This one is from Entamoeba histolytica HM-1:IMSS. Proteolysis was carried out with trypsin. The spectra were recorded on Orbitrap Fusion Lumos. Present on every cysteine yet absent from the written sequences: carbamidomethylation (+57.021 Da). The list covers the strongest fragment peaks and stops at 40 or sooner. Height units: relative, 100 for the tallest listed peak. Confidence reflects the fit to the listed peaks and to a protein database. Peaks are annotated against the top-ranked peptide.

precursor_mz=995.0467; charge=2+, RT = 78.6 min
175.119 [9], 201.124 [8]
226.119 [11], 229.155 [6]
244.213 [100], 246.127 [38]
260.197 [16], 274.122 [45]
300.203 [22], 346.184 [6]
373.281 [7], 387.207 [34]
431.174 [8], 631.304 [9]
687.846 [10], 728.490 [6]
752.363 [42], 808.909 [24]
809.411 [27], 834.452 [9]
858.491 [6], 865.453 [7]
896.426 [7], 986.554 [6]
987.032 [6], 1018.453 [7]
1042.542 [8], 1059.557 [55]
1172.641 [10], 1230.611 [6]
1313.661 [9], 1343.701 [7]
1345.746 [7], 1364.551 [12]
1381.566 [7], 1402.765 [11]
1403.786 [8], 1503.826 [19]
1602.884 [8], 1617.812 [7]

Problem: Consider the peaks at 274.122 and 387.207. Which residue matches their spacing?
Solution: Spacing 113.085 -> leucine or isoleucine (L/I), residue mass 113.084.

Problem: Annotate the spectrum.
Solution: 260.20 (y2) | 373.28 (y3) | 728.49 (y6) | 1345.75 (y11) | 1402.77 (y12) | 1503.83 (y13) | 1602.88 (y14) | 858.49 (y15 2+) | 274.12 (b2) | 387.21 (b3) | 896.43 (b8) | 631.30 (b11 2+) | 687.85 (b12 2+) | 752.36 (b13 2+) | 808.91 (b14 2+) | 865.45 (b15 2+) | 246.13 (a2) | 201.12 (int(VT)) | 809.41 (b14 2+ 13C)

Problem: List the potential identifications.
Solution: CILVTGHDLHDLELLLK 0.99

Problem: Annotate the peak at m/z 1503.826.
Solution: m/z 1503.826 is assigned as y13, that is, the last 13 residues (TGHDLHDLELLLK), charge 1+.

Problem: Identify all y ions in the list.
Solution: y2, y3, y6, y11, y12, y13, y14 and y15.